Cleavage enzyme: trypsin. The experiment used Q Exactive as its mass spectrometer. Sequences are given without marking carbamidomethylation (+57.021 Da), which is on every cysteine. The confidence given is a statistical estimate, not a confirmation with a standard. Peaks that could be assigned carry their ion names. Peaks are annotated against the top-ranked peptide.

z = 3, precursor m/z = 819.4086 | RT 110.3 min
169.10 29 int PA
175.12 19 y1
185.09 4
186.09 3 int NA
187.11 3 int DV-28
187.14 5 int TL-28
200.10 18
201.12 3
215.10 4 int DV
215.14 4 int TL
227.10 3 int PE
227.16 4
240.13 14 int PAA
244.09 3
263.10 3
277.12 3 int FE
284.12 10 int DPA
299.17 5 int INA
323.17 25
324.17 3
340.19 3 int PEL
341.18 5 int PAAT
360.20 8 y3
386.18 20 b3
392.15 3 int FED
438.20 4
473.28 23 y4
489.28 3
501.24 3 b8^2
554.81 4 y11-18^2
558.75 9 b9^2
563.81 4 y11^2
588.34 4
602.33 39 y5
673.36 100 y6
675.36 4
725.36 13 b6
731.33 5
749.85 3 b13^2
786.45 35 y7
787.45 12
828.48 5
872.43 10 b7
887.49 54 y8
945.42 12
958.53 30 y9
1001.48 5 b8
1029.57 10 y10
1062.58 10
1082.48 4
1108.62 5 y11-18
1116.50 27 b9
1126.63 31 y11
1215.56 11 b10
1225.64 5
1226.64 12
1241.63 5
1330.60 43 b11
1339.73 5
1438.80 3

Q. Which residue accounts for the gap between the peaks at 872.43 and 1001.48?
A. Observed difference: 129.05. Matching residue: glutamate (E). Residue mass: 129.04.

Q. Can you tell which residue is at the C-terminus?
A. The residue is arginine (R).

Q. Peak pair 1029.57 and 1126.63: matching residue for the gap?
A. The gap is 97.06, which matches proline (P), residue mass 97.05.

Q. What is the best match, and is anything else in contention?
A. TFHPELFEDVDPAATLAEINAR
Reliability: confident, 99%

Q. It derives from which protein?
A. Periplasmic binding protein (Pden_2567, A1B560), residues 328 to 349.

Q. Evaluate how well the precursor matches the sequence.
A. The calculated m/z is 819.4079, so the error is +0.8 ppm.